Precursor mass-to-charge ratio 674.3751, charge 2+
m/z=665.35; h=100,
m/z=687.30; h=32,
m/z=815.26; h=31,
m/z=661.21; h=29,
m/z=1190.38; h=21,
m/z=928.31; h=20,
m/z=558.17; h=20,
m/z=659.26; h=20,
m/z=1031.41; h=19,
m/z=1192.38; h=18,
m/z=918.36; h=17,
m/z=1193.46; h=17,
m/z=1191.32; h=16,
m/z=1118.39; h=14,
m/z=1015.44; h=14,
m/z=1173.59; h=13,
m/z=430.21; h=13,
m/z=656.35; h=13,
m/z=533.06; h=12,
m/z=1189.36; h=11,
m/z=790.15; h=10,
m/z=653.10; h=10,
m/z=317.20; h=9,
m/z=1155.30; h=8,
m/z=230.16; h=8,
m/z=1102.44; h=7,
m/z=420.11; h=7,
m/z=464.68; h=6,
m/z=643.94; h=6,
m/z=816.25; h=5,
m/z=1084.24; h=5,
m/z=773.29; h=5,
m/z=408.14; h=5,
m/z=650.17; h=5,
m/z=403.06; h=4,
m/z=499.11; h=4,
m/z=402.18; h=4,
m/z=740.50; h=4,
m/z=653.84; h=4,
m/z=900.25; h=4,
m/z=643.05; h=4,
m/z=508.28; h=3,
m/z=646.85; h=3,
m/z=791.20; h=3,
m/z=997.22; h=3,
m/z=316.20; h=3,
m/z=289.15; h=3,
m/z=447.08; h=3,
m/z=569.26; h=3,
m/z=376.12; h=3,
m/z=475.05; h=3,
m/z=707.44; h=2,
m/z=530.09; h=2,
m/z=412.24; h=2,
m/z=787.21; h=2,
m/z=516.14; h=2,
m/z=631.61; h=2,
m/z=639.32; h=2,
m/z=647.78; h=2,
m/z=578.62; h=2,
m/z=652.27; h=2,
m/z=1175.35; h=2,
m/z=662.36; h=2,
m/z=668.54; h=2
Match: [TMT6plex]-SLQEQLSSAR (high)
Mods: a TMT 6/10/11-plex tag on the N-terminus
Share of listed intensity explained: 64%
Backbone bonds with an ion: 9 of 9
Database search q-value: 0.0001
Source protein: Golgb1 protein (Golgb1, B2RWW2)
Organism: Mus musculus
Observed mass: 1346.736 Da
What each peak is: 289.15: a1; 317.20: b1; 403.06: y4-NH3; 412.24: b2-H2O; 420.11: y4; 430.21: b2; 530.09: a3; 533.06: y5; 558.17: b3; 659.26: a4; 661.21: y6; 662.36: y6+i; 665.35: precursor-H2O(2+); 687.30: b4; 773.29: y7-NH3; 790.15: y7; 791.20: y7+i; 815.26: b5; 816.25: b5+i; 900.25: y8-H2O; 918.36: y8; 928.31: b6; 1015.44: b7; 1031.41: y9; 1102.44: b8; 1173.59: b9

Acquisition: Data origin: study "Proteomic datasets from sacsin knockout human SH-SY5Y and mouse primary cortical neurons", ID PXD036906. Organism of origin: Mus musculus. Cleaved with trypsin. Which fragmentation method? CID. Fragment tolerance: 0.5 m/z.